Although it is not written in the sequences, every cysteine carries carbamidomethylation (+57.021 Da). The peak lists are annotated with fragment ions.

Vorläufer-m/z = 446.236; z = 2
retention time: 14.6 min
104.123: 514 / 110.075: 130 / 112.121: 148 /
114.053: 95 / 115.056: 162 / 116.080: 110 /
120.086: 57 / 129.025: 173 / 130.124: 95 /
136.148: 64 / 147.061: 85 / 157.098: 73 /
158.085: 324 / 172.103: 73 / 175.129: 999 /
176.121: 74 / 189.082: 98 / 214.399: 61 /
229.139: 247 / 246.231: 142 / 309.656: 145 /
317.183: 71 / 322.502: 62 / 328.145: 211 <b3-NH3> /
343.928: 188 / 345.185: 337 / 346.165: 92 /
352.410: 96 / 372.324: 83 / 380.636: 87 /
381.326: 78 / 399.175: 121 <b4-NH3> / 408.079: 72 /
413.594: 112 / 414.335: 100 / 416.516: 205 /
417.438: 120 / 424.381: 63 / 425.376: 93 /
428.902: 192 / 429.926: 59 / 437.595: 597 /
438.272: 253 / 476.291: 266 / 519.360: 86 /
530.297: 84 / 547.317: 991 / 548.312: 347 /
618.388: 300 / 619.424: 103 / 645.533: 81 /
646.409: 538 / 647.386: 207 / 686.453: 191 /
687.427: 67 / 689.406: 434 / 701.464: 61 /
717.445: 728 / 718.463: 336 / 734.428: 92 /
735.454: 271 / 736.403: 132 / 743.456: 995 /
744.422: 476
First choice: MGRAMVAR
Conf.: 0.60
Not ruled out: none
Precursor neutral mass: 890.457 Da

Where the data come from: Experimental condition: run type: standard. Spectra were acquired by HCD fragmentation. No biological sample was used; the peptides were synthesised.